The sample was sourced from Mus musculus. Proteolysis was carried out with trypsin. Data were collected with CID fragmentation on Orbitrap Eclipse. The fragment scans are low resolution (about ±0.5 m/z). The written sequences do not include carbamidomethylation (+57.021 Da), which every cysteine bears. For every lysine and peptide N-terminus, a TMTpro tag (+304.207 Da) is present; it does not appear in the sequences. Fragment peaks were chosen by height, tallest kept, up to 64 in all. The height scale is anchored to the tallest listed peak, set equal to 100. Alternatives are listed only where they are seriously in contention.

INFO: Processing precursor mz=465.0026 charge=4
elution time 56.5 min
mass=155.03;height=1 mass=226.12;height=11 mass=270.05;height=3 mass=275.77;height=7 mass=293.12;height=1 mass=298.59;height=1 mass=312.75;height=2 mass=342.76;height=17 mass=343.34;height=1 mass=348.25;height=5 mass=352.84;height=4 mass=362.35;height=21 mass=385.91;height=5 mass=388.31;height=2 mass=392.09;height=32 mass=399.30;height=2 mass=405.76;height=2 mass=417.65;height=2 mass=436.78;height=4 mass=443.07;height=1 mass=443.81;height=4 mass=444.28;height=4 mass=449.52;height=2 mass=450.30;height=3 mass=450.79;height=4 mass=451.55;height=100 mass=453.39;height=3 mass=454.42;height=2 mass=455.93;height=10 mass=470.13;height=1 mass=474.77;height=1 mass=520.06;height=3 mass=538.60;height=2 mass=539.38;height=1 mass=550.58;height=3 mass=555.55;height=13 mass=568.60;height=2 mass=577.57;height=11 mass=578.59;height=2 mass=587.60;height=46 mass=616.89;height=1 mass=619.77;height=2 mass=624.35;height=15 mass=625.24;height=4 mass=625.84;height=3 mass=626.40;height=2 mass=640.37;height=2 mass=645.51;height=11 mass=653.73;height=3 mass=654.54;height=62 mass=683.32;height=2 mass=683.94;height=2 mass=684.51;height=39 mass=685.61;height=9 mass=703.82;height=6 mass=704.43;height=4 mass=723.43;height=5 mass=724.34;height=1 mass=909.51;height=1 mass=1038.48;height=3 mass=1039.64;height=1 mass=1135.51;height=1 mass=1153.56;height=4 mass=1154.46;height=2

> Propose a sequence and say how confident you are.
SYEPQEDPGVK
Match probability: 99%

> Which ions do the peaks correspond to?
226.12 (y1++), 275.77 (y2++), 342.76 (b3++), 352.84 (y4++), 392.09 (b1), 451.55 (y1), 520.06 (b6++), 550.58 (y2), 555.55 (b2), 577.57 (b7++), 587.60 (y8++), 625.84 (b8++), 645.51 (b9-H2O++), 654.54 (b9++), 684.51 (b3), 685.61 (b3 13C), 1038.48 (b6), 1039.64 (b6 13C), 1153.56 (b7), 1154.46 (b7 13C)

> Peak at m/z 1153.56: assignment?
The ion observed at m/z 1153.56 is b7. It represents the first 7 residues (SYEPQED), charge 1+.

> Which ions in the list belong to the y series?
y1, y2, y4 and y8.